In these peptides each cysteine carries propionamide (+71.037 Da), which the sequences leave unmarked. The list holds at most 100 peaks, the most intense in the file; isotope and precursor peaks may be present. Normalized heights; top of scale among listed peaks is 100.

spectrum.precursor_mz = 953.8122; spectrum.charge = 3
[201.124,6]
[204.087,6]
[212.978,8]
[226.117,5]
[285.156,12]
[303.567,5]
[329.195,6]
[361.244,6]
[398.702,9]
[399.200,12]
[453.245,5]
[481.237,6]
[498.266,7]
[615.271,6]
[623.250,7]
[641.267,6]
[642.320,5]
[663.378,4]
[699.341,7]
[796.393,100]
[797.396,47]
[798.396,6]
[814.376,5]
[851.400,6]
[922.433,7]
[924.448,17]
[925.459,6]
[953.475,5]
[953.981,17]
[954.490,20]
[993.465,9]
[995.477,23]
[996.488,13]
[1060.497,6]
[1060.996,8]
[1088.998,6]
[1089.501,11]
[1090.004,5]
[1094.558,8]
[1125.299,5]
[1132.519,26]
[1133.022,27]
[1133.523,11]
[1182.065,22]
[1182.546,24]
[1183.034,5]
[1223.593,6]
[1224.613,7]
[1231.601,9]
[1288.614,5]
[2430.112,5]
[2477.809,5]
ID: ATFSSM(+15.99)PLAASISGVSLEVAQPGPSEGPR, highly likely
Molecular formula: C123H199N33O43S
Theoretical neutral mass: 2858.4120 Da
Bond coverage: 12 of 28
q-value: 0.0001
Neutral mass: 2858.415 Da
Residues the ladder does not order: A1-M6, P7-L8, S11-L17, P24-E26, G27-R29
Peak annotations: 329.195 y3, 642.320 y6, 699.341 y7, 796.393 y8, 398.702 y8^2+, 924.448 y9, 995.477 y10, 1094.558 y11, 1223.593 y12, 641.267 b6, 851.400 b8, 922.433 b9, 993.465 b10, 623.250 b6-H2O, 201.124 internal-SI, 226.117 internal-QP, 797.396 y8 13C, 798.396 y8 13C2, 925.459 y9 13C, 996.488 y10 13C

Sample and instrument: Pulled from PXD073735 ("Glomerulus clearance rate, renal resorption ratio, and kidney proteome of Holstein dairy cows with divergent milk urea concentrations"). The sample is from Bos taurus. The sample: strain: German Holstein; material: kidney cortex and medulla; medium: total mixed ration, 15% crude protein. Digested with trypsin. The mass spectrometer used for acquisition was Q Exactive HF.